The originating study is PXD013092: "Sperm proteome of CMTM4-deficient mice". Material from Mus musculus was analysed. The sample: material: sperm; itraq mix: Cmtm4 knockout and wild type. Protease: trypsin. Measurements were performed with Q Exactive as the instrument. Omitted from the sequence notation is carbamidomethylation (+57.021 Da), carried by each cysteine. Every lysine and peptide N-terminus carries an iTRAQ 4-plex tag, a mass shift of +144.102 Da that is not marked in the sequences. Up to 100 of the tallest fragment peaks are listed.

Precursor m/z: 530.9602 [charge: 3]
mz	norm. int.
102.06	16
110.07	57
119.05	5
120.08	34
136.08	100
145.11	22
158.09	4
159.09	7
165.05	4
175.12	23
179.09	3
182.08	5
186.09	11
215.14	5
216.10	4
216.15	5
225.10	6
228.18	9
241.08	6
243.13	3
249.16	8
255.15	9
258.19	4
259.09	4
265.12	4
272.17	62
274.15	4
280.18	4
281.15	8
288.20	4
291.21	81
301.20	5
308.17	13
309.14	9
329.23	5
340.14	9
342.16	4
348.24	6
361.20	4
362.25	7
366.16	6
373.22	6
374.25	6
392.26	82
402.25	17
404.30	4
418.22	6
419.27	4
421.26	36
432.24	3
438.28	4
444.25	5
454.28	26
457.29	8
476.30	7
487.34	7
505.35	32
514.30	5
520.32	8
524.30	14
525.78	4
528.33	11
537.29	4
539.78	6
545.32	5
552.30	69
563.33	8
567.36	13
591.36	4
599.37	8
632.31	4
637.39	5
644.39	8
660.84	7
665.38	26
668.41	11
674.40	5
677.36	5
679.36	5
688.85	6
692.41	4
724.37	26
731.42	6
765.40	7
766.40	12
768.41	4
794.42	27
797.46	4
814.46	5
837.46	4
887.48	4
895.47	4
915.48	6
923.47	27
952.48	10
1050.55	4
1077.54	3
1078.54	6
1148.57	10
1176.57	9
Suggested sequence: YLMIEEYLTK
Est. probability: 99%
Formula: C69[13C]6H119N13[15N]2O20S
Monoisotopic mass: 1589.8619 Da
Mass error: -1.9 ppm
Explained intensity: 48%
Backbone bonds with an ion: 9 of 9
Species: Mus musculus
Interpreted peaks: Y immonium at 136.08, y2 at 392.26, y1 at 291.21, b3 at 552.30, b2 at 421.26, y3 at 505.35, b5 at 794.42, b6 at 923.47, b4 at 665.38, whole tag at 145.11, E immonium at 102.06, a3 at 524.30, b1 at 308.17, y4 at 668.41, y3-H2O at 487.34, int. EE-H2O at 241.08, y2-H2O at 374.25, a4 at 637.39, int. LT at 215.14, int. EE at 259.09, a1 at 280.18, y5 at 797.46, a6 at 895.47, int. IE at 243.13